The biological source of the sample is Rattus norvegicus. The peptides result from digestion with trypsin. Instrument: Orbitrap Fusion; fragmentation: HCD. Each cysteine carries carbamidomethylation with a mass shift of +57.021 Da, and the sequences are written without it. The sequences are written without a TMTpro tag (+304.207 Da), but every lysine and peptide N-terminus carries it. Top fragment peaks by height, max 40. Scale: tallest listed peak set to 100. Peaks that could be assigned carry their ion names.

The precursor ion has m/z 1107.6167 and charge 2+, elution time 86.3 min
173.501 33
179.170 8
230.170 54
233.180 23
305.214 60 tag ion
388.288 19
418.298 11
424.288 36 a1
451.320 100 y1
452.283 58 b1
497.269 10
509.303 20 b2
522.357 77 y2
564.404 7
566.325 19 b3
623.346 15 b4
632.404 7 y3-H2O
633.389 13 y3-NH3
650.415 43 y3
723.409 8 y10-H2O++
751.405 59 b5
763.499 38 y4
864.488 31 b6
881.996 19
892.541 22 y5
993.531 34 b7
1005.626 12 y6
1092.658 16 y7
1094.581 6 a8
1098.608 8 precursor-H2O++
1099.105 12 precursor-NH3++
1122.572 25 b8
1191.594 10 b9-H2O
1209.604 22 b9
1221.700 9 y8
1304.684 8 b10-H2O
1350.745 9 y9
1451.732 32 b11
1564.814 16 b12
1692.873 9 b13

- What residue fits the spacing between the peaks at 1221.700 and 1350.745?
  The spacing comes out at 129.045. That corresponds to glutamate (E), residue mass 129.043.

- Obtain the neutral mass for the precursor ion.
  Take the m/z, subtract 1.00728, multiply what remains by 2, and you get 2213.219 Da.

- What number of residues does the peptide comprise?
  The peptide has 15 residues.

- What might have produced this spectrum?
  1) FGGGQLEESLELQAK, near certain

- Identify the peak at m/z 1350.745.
  m/z 1350.745 is y9: the last 9 residues (EESLELQAK), charge 1+.